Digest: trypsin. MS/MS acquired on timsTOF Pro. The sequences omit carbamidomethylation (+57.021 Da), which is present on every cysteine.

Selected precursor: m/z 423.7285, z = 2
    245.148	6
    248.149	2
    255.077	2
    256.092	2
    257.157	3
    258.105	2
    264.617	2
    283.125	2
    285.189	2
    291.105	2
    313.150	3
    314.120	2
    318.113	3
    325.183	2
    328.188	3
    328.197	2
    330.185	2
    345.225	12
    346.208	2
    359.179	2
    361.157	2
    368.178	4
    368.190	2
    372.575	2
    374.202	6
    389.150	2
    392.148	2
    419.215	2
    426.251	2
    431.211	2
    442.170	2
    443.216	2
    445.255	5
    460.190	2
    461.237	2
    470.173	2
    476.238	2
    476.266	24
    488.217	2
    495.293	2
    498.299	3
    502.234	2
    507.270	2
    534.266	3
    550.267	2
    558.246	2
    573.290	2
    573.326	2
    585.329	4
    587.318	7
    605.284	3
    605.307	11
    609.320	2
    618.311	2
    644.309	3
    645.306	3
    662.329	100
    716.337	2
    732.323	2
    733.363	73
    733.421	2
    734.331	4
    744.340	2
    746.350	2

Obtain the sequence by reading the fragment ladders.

The precursor appears at m/z 423.7285 with charge 2+; its neutral mass is 845.442 Da.

y ladder from the C-terminus, baseline water + proton = 19.018:
y? 345.225: +326.207 = an open gap
y? 476.266: +131.041 = M
y? 605.307: +129.041 = E
y? 662.329: +57.022 = G
y? 733.363: +71.034 = A
The whole peptide (MH+) lies 113.09 above the last y ion, matching L/I

Together the steps give LAGEM<gap 326.207>, with each open stretch written as its mass. Each L may be isoleucine.

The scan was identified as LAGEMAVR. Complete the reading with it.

AVR accounts for the 326.207 gap (calc. 326.207).
Total: 845.443 Da calculated, 845.442 Da from the precursor.

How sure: almost certain
Fragment ions: 662.33 y6; 733.36 y7; 476.27 y4; 345.23 y3; 605.31 y5; 318.11 GEM internal; 645.31 y6-NH3; 257.16 y2-NH3; 716.34 y7-NH3; 389.15 AGEM internal; 502.23 b5; 328.20 y3-NH3